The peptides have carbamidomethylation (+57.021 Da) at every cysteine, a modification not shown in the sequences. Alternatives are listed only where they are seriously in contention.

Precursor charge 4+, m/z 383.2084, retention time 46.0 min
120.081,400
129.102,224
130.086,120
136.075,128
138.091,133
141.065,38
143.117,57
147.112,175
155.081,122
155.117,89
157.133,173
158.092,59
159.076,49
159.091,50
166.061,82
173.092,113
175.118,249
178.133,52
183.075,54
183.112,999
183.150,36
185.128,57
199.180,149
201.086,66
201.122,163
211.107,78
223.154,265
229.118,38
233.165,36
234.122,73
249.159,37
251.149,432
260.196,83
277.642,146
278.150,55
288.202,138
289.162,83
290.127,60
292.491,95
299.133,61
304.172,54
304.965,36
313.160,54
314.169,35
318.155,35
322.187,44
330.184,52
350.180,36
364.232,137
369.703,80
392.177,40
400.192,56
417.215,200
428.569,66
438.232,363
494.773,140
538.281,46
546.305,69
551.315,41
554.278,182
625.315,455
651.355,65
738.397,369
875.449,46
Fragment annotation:
mz,ion
175.118,y(1) +R
289.162,y(2) +N
417.215,y(3) +Q
554.278,y(4) +H
277.642,y(4)++
625.315,y(5) +A
313.160,y(5)++
738.397,y(6) +L
369.703,y(6)++
875.449,y(7) +H
438.232,y(7)++
292.491,y(7)+++
494.773,y(8)++ +L
330.184,y(8)+++
551.315,y(9)++ +L
651.355,y(11)++ +EA
229.118,b(2) +EV
158.092,y(1)-NH3
400.192,y(3)-NH3
211.107,b(2)-H2O
201.122,a(2)
314.169,int EAL
322.187,int HLA
364.232,int LLH
Candidates: {"EVEALLHLAHQNR": "99%"}
Mods: none
Precursor error: -4.3 ppm
Share of listed intensity explained: 39%
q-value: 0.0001
Neutral mass: 1528.804 Da
Residues whose order the peaks leave open: E1-V2, E3-A4

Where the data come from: The origin of the sample is Mus musculus. The sample: material: male germ cells; fraction: fraction 3. Cleaved with trypsin. Fragmentation: HCD; instrument: Q Exactive HF.